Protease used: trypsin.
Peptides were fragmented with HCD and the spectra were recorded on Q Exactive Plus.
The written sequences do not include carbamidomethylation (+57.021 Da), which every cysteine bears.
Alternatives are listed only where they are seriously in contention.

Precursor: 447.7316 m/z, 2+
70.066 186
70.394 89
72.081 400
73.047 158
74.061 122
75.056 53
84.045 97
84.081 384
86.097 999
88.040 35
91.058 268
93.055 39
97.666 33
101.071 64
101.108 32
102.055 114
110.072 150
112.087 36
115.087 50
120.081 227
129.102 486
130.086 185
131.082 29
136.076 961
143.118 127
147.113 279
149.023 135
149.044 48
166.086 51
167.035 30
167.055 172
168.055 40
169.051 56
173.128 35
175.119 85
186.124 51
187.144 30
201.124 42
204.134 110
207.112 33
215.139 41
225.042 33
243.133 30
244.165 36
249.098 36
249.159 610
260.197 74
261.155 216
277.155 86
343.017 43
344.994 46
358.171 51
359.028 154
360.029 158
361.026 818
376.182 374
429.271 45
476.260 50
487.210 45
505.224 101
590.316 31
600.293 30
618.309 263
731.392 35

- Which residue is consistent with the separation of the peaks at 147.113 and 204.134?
  Taking the difference yields 57.021, in agreement with glycine (G), residue mass 57.021.

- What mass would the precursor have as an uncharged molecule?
  893.449 Da, where the mass equals 2 times (m/z − 1.00728).

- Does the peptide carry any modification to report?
  Yes. Reportable: deamidation on N5.

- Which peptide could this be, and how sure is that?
  YILEN(deam)GGK
Confidence: very strong, 99%

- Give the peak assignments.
  y1 147.113, y2 204.134, y3 261.155, y4 376.182, y5 505.224, y6 618.309, y7 731.392, b2 277.155, y1-H2O 129.102, y1-NH3 130.086, y2-H2O 186.124, y4-H2O 358.171, y5-H2O 487.210, y6-H2O 600.293, a2 249.159, int. LE-CO 215.139, int. LE 243.133, imm(E-H2O) 84.045, imm(K-NH3) 84.081, imm(L/I) 86.097, imm(K) 101.108, imm(E) 102.055, imm(Y) 136.076

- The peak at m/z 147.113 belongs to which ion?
  m/z 147.113 is due to y1, that is, the last residue (K), charge 1+.

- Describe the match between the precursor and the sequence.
  The calculated m/z comes out at 447.7320, for an error of -0.9 ppm.

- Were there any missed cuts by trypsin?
  No site was missed.

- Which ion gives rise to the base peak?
  mz=86.097; ion=imm(L/I); description=the immonium ion of leucine or isoleucine